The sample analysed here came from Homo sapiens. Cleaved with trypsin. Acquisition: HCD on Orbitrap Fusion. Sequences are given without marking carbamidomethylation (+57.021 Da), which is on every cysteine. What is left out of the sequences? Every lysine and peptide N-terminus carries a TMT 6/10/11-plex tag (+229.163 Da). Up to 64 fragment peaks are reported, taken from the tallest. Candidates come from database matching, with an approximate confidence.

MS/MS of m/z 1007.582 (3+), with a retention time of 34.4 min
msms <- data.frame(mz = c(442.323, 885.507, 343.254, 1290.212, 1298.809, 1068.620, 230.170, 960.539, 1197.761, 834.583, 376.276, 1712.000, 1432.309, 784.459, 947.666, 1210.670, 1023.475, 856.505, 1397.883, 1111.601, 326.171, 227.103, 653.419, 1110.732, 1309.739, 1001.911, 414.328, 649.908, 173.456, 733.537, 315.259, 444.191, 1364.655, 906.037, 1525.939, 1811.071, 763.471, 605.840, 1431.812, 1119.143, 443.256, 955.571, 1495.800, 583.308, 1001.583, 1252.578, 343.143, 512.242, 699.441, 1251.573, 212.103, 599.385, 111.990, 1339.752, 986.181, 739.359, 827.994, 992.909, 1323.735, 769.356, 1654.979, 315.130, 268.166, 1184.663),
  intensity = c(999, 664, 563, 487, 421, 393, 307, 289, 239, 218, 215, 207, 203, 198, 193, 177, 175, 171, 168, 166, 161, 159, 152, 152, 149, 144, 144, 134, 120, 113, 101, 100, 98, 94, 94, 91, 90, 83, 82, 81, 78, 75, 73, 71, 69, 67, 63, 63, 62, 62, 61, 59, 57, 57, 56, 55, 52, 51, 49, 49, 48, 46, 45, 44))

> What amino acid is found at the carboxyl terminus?
Lysine [K].

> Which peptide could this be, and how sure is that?
- LVPNMTPEVVGEQVTSYLTKK	99%

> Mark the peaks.
442.32: b2
885.51: b6
343.25: b1
1290.21: y19++
1298.81: y7
1068.62: y15++
230.17: intact tag
1197.76: y6
834.58: y3
376.28: y1
1712.00: y11
784.46: b5
947.67: y4
1210.67: b9
856.51: y11++
1397.88: y8
1111.60: b8
326.17: PEV internal
227.10: PE internal
653.42: b4
1110.73: y5
1309.74: b10
1001.91: precursor-NH3+++
414.33: a2
649.91: y7++
733.54: y2
315.26: a1
444.19: PNMT internal
906.04: y12++
1525.94: y9
1811.07: y12
763.47: y9++
1119.14: y16++
955.57: y13++
1495.80: b12
1001.58: precursor-H2O+++
343.14: PNM internal
699.44: y8++
212.10: PN internal
599.39: y6++
1339.75: y20++
827.99: y10++
1654.98: y10
315.13: GEQ internal
1184.66: y17++
Apparently also in the isolation window: VYCENQPMLPIGLSDIPGEAMVK, charge 3, m/z 1007.19; its peaks: y7 960.54, b6 1023.48, b8 1251.57, b9 1364.66